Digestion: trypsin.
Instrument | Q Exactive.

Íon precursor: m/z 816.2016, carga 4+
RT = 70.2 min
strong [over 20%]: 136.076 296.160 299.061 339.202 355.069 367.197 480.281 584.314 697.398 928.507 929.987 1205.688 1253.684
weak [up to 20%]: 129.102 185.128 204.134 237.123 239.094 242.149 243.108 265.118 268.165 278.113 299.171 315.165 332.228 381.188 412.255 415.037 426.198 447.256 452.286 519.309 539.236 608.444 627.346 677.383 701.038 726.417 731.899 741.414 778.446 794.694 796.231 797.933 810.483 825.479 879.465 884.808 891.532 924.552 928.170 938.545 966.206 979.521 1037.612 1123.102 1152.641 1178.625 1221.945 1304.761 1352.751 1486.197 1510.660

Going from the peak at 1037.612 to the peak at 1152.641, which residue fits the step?
The distance between the peaks is 115.029, which fits the residue mass of aspartate (D), 115.027.

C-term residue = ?
Lysine, written K.

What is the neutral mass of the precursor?
Mass (neutral) 3260.777 Da, computed as (m/z − 1.00728) × 4.

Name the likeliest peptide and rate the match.
[Gln->pyro-Glu]-QALAILQGLKADVVTYNQVTDVQILHDKGK (near certain, 99%)

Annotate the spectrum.
b4 367.20 | b3 296.16 | y11 1253.68 | b5 480.28 | y16 2+ 929.99 | y6 697.40 | imm(Y) 136.08 | a4 339.20 | y5 584.31 | b12 1205.69 | y1-H2O 129.10 | b8 778.45 | y12 1352.75 | y14 2+ 797.93 | y10 1152.64 | y15 2+ 879.47 | a3 268.17 | y9 1037.61 | y17 2+ 979.52 | y7 810.48 | a5 452.29 | y2 204.13 | internal TY-CO 237.12 | y4 447.26 | y3 332.23 | internal LQ 242.15 | y8 938.55 | internal ILQG 412.26 | y9 2+ 519.31 | y11 2+ 627.35 | b13 1304.76 | internal YN 278.11 | internal NQ 243.11 | internal TY 265.12 | internal AL 185.13 | y13-H2O 2+ 731.90 | b9 891.53 | internal LQG 299.17 | y25 3+ 928.17 | internal HDK 381.19 | internal KAD 315.17

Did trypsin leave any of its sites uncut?
Uncut after K10 and K28; total 2.

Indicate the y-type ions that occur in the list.
y2, y3, y4, y5, y6, y7, y8, y9, y10, y11, y12, y14, y15, y16, y17 and y25.

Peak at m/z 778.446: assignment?
The identity of the m/z 778.446 peak is b8: the first 8 residues (QALAILQG), charge 1+.

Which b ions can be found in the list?
b3, b4, b5, b8, b9, b12 and b13.